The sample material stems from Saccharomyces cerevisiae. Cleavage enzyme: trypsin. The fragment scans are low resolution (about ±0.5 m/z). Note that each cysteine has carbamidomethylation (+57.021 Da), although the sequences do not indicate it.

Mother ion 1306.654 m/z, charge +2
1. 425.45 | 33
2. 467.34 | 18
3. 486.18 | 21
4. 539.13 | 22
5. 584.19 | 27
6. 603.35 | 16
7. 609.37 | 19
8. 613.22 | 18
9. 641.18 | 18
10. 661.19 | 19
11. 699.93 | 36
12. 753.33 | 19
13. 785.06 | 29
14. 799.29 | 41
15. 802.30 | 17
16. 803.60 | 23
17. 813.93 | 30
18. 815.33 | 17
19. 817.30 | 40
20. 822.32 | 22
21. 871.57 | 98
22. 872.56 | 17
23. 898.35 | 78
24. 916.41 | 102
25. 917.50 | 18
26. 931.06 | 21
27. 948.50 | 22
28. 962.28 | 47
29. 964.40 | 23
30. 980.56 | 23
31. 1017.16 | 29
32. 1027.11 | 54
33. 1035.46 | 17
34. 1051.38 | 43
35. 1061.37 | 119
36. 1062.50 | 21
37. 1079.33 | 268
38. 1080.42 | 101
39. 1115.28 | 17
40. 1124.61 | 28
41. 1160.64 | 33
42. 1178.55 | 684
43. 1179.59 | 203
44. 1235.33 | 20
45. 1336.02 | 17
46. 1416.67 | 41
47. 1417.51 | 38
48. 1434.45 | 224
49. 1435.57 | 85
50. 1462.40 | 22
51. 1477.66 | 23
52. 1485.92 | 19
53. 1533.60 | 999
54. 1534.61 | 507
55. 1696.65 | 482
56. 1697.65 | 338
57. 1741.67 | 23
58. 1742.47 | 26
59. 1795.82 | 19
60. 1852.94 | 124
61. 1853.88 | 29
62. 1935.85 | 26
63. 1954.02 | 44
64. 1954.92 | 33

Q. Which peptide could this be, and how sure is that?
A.
#1 LFDAIVTGVYPEEPPLGGGSSTSYR, probability 99%

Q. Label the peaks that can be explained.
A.
mz,ion
613.22,y5
799.29,b8-H2O
817.30,b8
871.57,y9
872.56,y9 13C
916.41,b9
917.50,b9 13C
1027.11,y20++
1051.38,a10
1061.37,b10-H2O
1062.50,b10-H2O 13C
1079.33,b10
1080.42,b10 13C
1160.64,y12-H2O
1178.55,y12
1179.59,y12 13C
1416.67,b13-H2O
1417.51,b13-H2O 13C
1434.45,b13
1435.57,b13 13C
1533.60,y15
1534.61,y15 13C
1696.65,y16
1697.65,y16 13C
1741.67,b16
1742.47,b16 13C
1852.94,y18
1853.88,y18 13C
1935.85,y19-H2O

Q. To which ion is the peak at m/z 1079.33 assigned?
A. The ion b10 gives the peak at m/z 1079.33; it corresponds to the first 10 residues (LFDAIVTGVY), charge 1+.

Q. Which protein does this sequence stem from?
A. Retroviral protease signature protein (MKT1, A6ZRZ5), residues 429 to 453.

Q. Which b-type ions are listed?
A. b8, b9, b10, b13 and b16.

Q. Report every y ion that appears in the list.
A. y5, y9, y12, y15, y16, y18 and y20.